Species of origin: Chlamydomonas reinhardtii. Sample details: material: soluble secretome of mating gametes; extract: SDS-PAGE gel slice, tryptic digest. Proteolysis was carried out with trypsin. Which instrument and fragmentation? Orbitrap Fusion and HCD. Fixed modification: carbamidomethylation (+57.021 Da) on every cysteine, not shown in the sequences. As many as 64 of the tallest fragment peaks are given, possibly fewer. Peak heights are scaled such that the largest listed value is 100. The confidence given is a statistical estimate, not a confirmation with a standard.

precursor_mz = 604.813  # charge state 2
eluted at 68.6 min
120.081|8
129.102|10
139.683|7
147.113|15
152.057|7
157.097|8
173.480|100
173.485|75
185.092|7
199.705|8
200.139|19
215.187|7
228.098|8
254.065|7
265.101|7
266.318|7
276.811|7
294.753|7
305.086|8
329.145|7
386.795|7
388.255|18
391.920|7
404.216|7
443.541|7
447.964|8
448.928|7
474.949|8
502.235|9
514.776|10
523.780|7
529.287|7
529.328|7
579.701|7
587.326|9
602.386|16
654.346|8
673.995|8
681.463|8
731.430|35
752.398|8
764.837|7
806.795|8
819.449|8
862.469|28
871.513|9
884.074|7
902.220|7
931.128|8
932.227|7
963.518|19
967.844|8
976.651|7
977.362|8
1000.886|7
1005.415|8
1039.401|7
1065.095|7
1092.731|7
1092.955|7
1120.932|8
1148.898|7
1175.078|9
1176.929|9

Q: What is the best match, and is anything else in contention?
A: GSTTMETLGALK
Assignment confidence: 99%

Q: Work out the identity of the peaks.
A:
  129.102 y(1)-H2O
  147.113 y(1)
  228.098 b(3)-H2O
  329.145 b(4)-H2O
  388.255 y(4)
  523.780 y(10)-H2O++
  602.386 y(6)
  731.430 y(7)
  862.469 y(8)
  963.518 y(9)

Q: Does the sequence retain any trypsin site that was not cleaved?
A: The peptide contains none.

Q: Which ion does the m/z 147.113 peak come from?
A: Assignment for m/z 147.113: y(1), i.e. the last residue (K), charge 1+.